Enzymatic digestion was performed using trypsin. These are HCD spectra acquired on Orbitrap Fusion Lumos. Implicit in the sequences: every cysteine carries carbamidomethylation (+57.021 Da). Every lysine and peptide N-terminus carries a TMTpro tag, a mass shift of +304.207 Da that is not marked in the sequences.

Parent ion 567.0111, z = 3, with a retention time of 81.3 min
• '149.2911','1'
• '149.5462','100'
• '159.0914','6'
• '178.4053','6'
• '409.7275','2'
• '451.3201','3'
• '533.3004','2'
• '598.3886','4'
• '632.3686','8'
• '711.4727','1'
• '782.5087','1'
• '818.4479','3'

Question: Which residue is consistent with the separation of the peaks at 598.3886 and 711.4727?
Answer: The match is leucine or isoleucine (L/I): gap 113.0841, residue mass 113.0841.

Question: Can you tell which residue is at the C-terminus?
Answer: K, that is, lysine.

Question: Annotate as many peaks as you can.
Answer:
mz,ion
632.3686,b4+
159.0914,immonium W
598.3886,y2+
451.3201,y1+
818.4479,b5+
533.3004,b3+
782.5087,y4+
711.4727,y3+

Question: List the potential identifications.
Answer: GGNVWVALFK
How sure: 0.99
Alternative assignments: none close

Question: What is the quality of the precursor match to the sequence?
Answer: The error is 0.0 ppm relative to the theoretical m/z of 567.0111.

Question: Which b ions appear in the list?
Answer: b3, b4 and b5.

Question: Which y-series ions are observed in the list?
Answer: y1, y2, y3 and y4.